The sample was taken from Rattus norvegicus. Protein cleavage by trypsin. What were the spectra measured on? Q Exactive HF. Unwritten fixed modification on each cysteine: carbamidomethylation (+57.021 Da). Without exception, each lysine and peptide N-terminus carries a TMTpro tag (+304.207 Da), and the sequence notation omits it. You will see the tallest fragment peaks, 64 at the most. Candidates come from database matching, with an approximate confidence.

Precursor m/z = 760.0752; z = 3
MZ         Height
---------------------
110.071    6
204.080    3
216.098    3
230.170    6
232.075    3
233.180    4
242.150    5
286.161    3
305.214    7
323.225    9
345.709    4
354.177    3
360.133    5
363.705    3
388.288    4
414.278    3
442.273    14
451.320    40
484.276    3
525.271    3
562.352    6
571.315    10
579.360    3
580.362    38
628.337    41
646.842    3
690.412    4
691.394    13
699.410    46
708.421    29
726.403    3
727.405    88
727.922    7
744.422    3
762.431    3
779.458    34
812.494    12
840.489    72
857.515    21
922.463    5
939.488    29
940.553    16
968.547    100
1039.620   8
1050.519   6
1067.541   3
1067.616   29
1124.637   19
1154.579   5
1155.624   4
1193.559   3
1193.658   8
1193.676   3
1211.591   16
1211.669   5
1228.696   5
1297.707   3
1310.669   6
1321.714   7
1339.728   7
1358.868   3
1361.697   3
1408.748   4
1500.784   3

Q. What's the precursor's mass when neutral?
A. Result 2277.204 Da; calc: (m/z − 1.00728) × 3.

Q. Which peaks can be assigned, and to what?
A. 968.55 is b6, 727.41 is b4, 840.49 is b5, 699.41 is a4, 628.34 is b3, 451.32 is y1, 580.36 is y2, 779.46 is y4, 708.42 is y3, 939.49 is y5, 1067.62 is b7, 1124.64 is b8, 940.55 is a6, 1211.59 is y8, 442.27 is b1, 691.39 is y3-NH3, 812.49 is a5, 571.32 is b2, 1193.66 is b9-H2O, 1039.62 is a7, 1339.73 is b10, 305.21 is cleaved tag, 1321.71 is b10-H2O, 110.07 is Imm-H, 1050.52 is y6-NH3, 1310.67 is y9, 562.35 is y2-H2O, 242.15 is LQ internal, 1211.67 is b9, 922.46 is y5-NH3, 360.13 is QCA internal, 1154.58 is y7, 690.41 is y3-H2O, 345.71 is y3-H2O(2+), 1067.54 is y6, 232.08 is CA internal, 414.28 is a1, 286.16 is b2(2+), 762.43 is y4-NH3, 216.10 is SQ internal, 525.27 is y6-H2O(2+), 204.08 is CA-CO internal

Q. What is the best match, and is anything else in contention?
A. HEGVLQVGSQCAQEK - 99%

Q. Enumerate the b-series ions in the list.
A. b1, b2, b3, b4, b5, b6, b7, b8, b9 and b10.

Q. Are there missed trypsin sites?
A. Zero missed sites.

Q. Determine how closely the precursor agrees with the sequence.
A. We calculate m/z 760.0750, so the error is +0.2 ppm.